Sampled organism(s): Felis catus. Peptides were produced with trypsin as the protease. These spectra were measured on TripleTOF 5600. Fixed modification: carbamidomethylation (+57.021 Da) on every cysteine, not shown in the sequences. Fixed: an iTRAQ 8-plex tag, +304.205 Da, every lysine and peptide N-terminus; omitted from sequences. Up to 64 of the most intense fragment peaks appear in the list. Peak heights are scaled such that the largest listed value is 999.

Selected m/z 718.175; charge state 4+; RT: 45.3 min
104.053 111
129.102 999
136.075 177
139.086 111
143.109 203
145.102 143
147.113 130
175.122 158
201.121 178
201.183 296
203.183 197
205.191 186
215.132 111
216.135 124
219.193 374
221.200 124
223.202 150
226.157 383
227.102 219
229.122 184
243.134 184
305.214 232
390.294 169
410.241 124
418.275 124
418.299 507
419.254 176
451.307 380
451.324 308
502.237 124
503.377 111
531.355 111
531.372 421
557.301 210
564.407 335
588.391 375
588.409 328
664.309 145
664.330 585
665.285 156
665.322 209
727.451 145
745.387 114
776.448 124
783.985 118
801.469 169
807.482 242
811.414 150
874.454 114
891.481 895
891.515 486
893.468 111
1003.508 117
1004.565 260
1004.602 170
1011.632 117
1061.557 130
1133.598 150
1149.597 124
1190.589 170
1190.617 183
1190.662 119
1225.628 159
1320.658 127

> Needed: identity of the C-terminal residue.
Lysine, symbol K.

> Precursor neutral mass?
2868.671 Da, obtained as 4 × (m/z − 1.00728).

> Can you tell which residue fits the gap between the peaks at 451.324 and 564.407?
A difference of 113.083 is observed; it matches leucine or isoleucine (L/I), residue mass 113.084.

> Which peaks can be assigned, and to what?
451.324 y1 +K | 564.407 y2 +L | 807.482 y4 +NE | 727.451 y7 2+ +DKV | 783.985 y8 2+ +I | 418.299 b1 +L | 531.372 b2 +L | 588.409 b3 +G | 891.481 b6 +MGD | 1004.565 b7 +I | 1133.598 b8 +E | 1190.662 b9 +G | 390.294 a1 | 503.377 a2 | 104.053 immonium M | 305.214 intact tag

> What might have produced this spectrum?
LLGMGDIEGLIDKVNELK, probability 99%

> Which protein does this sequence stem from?
Signal recognition particle 54 kDa protein (SRP54, A0ABI7X0U8), residues 316 to 333.

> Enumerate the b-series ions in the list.
b1, b2, b3, b6, b7, b8 and b9.